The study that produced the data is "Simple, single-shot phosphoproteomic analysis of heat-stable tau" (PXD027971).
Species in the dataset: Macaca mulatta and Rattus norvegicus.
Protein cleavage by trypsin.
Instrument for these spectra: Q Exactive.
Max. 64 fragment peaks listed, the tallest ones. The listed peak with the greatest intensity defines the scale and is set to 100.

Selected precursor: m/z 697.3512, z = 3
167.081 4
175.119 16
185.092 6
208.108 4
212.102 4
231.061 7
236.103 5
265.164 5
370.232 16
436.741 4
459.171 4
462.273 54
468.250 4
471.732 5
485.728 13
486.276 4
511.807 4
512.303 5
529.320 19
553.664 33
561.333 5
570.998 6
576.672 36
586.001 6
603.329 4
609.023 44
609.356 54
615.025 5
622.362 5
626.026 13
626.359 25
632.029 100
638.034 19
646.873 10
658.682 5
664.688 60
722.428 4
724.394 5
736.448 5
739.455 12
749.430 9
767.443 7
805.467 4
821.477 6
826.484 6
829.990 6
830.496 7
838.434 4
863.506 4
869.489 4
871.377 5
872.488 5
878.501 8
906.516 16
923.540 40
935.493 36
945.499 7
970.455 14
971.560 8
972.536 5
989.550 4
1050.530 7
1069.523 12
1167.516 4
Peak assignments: y1 175.12; y4 529.32; y4++ 265.16; y6 739.46; y6++ 370.23; y7 826.48; y8 923.54; y8++ 462.27; y9++ 511.81; y12++ 646.87; y15++ 829.99; y15+++ 553.66; y6-NH3 722.43; y8-NH3 906.52; y11-H2O++ 609.36; y15-NH3++ 821.48; b2-H3PO4 167.08; b8-H3PO4 871.38; b9-H3PO4 970.46; b9-H3PO4++ 485.73; b10-H3PO4 1069.52; precursor-H3PO4+++ 664.69; int(PS) 185.09; y15++ M+1 830.50
Possible identities: {"S[Phospho]PS[Phospho]PLRGNVVPSPLPTRR": "99%"}
Elemental formula: C84H146N28O30P2
Calculated mass: 2089.0235 Da
Matched intensity: 49%
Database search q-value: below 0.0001
Measured neutral mass: 2089.032 Da